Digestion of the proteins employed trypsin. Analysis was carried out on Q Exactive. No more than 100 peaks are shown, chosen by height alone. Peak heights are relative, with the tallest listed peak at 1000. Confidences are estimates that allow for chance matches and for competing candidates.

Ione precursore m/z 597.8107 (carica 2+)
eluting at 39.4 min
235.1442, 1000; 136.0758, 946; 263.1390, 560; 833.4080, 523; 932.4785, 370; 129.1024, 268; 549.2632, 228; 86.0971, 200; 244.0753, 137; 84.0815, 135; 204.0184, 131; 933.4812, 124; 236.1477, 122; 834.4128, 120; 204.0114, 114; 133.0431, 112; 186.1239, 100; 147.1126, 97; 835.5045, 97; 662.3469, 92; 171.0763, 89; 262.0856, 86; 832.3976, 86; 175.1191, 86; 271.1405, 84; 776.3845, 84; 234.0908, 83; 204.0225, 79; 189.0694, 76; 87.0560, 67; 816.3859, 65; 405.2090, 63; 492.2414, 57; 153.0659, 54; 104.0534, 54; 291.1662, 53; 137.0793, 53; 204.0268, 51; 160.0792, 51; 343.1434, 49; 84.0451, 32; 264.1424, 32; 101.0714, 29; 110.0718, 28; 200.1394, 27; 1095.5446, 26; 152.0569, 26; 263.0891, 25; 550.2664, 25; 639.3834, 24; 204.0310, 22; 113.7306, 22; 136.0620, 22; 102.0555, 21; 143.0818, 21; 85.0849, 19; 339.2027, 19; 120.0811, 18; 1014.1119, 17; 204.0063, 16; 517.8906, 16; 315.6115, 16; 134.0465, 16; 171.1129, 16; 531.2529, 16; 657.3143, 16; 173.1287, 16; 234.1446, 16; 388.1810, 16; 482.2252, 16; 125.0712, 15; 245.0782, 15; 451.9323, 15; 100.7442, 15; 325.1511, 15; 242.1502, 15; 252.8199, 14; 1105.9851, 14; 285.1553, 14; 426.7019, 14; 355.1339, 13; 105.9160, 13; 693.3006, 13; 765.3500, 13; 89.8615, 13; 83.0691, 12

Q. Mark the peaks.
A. [(84.0815, "K-17 immonium"), (85.0849, "K-17 immonium M+1"), (86.0971, "L/I immonium"), (87.0560, "N immonium"), (129.1024, "y1-18"), (136.0758, "Y immonium"), (137.0793, "Y immonium M+1"), (147.1126, "y1"), (171.1129, "int. LG"), (234.1446, "y2"), (235.1442, "a2"), (236.1477, "a2 M+1"), (263.1390, "b2"), (264.1424, "b2 M+1"), (271.1405, "int. VGN"), (285.1553, "int. GNL"), (291.1662, "y3"), (388.1810, "y4-17"), (405.2090, "y4"), (492.2414, "y5"), (531.2529, "y6-18"), (549.2632, "y6"), (550.2664, "y6 M+1"), (662.3469, "y7"), (776.3845, "y8"), (816.3859, "y9-17"), (833.4080, "y9"), (834.4128, "y9 M+1"), (932.4785, "y10"), (933.4812, "y10 M+1"), (1095.5446, "y11")]

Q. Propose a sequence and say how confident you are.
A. VYVGNLGSNGSK
Conf.: 99%
Competing matches: none in contention

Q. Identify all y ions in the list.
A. y1, y2, y3, y4, y5, y6, y7, y8, y9, y10 and y11.

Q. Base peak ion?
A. The peak at m/z 235.1442 is assigned to a2, which represents the first 2 residues (VY), charge 1+, minus CO.

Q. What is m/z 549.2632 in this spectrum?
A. The peak at m/z 549.2632 is y6: the last 6 residues (GSNGSK), charge 1+.